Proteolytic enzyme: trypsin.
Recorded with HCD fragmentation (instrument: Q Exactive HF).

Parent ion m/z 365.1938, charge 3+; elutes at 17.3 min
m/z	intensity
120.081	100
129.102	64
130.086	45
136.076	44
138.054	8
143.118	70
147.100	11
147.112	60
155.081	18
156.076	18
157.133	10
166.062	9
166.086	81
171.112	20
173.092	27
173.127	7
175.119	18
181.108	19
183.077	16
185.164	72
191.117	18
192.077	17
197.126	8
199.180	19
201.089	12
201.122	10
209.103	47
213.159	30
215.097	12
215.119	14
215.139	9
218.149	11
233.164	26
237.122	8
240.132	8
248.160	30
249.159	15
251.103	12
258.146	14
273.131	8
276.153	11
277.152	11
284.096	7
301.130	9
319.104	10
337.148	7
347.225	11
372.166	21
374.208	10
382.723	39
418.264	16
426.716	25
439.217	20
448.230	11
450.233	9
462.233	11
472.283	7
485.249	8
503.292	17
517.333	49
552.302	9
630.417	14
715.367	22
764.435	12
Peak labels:
  129.102 y1-18
  130.086 y1-17
  136.076 Imm-Y
  143.118 a2
  147.112 y1
  171.112 b2
  258.146 y2-18
  276.153 y2
  372.166 AHY internal
  426.716 y6^2+
  439.217 y3
  462.233 y7^2+
  485.249 AHYL internal
  552.302 y4
  715.367 y5
Interpretation: AVAHYLYEK
Posterior probability: 0.99
Modifications: none
Calculated mass: 1092.5604 Da
Error: -0.8 ppm
Intensity explained: 31%
Bonds covered: 7 of 8
Neutral mass: 1092.560 Da
Cleavage: one end was not made by the enzyme